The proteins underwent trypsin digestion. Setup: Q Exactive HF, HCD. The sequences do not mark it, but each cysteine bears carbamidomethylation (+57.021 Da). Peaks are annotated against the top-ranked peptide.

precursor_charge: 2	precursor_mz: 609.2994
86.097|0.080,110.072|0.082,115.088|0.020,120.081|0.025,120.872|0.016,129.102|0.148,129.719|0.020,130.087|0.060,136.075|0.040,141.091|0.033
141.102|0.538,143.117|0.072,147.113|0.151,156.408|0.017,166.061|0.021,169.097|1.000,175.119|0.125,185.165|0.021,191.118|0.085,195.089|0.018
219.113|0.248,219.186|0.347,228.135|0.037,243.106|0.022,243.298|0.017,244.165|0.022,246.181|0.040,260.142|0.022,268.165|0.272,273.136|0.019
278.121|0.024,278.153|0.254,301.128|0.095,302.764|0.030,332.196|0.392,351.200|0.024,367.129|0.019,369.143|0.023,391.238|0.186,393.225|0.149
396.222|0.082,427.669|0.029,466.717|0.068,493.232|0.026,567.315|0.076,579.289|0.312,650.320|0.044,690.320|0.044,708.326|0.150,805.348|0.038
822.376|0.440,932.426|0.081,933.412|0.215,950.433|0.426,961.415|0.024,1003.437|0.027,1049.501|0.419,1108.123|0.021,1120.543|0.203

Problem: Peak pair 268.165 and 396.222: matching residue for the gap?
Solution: The residue matching the gap of 128.057 is glutamine (Q), residue mass 128.059.

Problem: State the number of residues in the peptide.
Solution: 11 amino acid residues.

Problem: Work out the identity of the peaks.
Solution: 175.119 = y1 +R, 393.225 = y3 +AF, 579.289 = y5 +GE, 708.326 = y6 +E, 822.376 = y7 +N, 950.433 = y8 +Q, 1049.501 = y9 +V, 1120.543 = y10 +A, 169.097 = b2 +PA, 268.165 = b3 +V, 396.222 = b4 +Q, 690.320 = y6-H2O, 805.348 = y7-NH3, 932.426 = y8-H2O, 933.412 = y8-NH3, 466.717 = y8-H2O 2+, 141.102 = a2, 191.118 = int AF-CO, 219.113 = int AF, 228.135 = int VQ, 243.106 = int QN, 120.081 = imm F

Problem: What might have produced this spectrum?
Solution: PAVQNEGEAFR - secure